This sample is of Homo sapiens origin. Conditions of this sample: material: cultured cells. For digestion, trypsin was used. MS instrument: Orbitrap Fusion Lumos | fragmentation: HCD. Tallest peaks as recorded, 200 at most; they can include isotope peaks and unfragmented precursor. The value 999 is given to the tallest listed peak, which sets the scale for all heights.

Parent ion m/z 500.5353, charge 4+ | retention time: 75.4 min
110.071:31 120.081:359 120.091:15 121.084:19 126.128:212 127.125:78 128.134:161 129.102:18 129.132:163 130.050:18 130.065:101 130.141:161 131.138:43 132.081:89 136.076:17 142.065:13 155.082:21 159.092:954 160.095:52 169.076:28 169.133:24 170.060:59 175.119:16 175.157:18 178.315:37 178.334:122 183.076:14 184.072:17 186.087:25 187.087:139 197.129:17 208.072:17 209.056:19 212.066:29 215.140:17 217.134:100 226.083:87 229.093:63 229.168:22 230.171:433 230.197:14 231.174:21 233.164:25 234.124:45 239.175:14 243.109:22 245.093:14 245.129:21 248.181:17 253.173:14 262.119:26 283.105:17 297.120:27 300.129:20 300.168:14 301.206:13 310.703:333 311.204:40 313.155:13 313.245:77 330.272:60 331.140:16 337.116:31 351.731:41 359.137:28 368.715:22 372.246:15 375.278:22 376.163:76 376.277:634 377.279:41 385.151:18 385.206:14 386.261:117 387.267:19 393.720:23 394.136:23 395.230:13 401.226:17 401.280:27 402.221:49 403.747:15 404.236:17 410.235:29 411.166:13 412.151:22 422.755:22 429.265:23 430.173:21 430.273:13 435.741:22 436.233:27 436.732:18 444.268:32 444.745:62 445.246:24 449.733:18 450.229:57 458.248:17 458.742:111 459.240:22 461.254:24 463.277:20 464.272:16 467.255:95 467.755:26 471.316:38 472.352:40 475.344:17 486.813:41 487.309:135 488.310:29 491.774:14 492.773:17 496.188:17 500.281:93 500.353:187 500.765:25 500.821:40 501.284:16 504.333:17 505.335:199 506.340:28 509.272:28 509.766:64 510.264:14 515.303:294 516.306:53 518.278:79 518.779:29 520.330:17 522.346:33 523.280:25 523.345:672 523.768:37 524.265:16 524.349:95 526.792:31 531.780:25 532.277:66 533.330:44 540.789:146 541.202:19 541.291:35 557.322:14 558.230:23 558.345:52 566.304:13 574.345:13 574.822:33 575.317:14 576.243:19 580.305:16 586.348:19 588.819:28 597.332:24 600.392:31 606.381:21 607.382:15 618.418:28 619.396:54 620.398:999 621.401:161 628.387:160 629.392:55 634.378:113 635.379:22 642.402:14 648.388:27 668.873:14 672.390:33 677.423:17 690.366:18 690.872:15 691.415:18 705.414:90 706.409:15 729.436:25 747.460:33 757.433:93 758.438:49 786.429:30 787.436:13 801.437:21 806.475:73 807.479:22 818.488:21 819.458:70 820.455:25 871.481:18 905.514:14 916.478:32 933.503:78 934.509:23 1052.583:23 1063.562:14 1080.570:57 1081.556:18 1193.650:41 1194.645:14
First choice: FK[TMT6plex]EANNFLWPFK[TMT6plex] - 99%
PTMs: a TMT 6/10/11-plex tag on K2 and a TMT 6/10/11-plex tag on K12
Bond coverage: 10 of 11
Protein's organism: Homo sapiens
Residues the ladder does not order: F1-K2
Fragment matches: 376.28 is y1; 523.35 is y2; 620.40 is y3; 310.70 is y3 2+; 806.48 is y4; 403.75 is y4 2+; 505.34 is b2; 253.17 is b2 2+; 634.38 is b3; 705.41 is b4; 819.46 is b5; 410.24 is b5 2+; 933.50 is b6; 467.26 is b6 2+; 1080.57 is b7; 540.79 is b7 2+; 1193.65 is b8; 597.33 is b8 2+; 690.37 is b9 2+; 395.23 is y4-NH3 2+; 401.23 is b5-H2O 2+; 916.48 is b6-NH3; 458.25 is b6-H2O 2+; 458.74 is b6-NH3 2+; 531.78 is b7-H2O 2+; 532.28 is b7-NH3 2+; 588.82 is b8-NH3 2+; 606.38 is a3; 677.42 is a4; 1052.58 is a7; 186.09 is internal-AN; 217.13 is internal-PF-CO; 229.09 is internal-NN; 234.12 is internal-NF-CO; 245.13 is internal-PF; 262.12 is internal-NF; 300.13 is internal-ANN; 376.16 is internal-NNF; 487.31 is internal-K[TMT6plex]E; 558.35 is internal-K[TMT6plex]EA; 672.39 is internal-K[TMT6plex]EAN; 120.08 is immonium F; 159.09 is immonium W; 230.17 is cleaved tag; 126.13 is reporter; 127.13 is reporter; 128.13 is reporter; 129.13 is reporter; 130.14 is reporter; 131.14 is reporter; 121.08 is immonium F isotope; 160.10 is immonium W isotope; 231.17 is cleaved tag isotope; 311.20 is y3 2+ isotope; 377.28 is y1 isotope; 459.24 is b6-NH3 2+ isotope; 467.76 is b6 2+ isotope; 488.31 is internal-K[TMT6plex]E isotope; 506.34 is b2 isotope; 524.35 is y2 isotope; 541.29 is b7 2+ isotope; 607.38 is a3 isotope; 621.40 is y3 isotope; 635.38 is b3 isotope; 690.87 is b9 2+ isotope; 807.48 is y4 isotope; 820.46 is b5 isotope; 934.51 is b6 isotope; 1194.65 is b8 isotope